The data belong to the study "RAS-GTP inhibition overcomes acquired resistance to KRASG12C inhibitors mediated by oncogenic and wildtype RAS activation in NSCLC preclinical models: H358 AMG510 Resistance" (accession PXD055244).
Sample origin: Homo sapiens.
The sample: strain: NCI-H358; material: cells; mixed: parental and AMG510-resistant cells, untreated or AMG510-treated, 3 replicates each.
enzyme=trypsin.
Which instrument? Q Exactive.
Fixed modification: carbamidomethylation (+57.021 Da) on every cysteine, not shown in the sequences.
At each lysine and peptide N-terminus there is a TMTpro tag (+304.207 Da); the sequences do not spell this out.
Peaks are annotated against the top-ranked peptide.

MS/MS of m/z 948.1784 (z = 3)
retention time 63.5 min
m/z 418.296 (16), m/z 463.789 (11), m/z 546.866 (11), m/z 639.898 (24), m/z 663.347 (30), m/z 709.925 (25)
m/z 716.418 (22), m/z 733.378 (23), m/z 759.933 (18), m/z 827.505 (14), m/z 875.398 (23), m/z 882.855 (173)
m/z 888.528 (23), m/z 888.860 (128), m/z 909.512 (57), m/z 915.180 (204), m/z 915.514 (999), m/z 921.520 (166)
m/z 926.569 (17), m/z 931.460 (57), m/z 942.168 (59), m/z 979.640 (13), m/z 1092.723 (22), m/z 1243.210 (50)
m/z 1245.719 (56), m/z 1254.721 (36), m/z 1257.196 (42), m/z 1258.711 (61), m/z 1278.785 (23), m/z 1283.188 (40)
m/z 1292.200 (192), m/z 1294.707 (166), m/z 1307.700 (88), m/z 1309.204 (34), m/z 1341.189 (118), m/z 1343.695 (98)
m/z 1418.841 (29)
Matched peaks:
y4 827.505
y5 926.569
y5++ 463.789
y8++ 663.347
y12++ 875.398
b1 418.296
b3 979.640
b4 1092.723
b4++ 546.866
b6 1278.785
b6++ 639.898
y10-H3PO4++ 733.378
b8-H3PO4 1418.841
b8-H3PO4++ 709.925
precursor-H3PO4+++ 915.180
precursor-NH3+++ 942.168
precursor-H3PO4+++ iso1 915.514
Sequences that fit:
1) IEKIGEGT(+79.97)Y(+79.97)GVVYKGR selected as M+1, 90%
PTMs: phosphorylation on T8 and phosphorylation on Y9
Molecular formula: C104[13C]21H206N24[15N]6O39P2
Bond coverage: 7 of 15
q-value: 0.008
Neutral mass: 2841.513 Da (M+1 peak)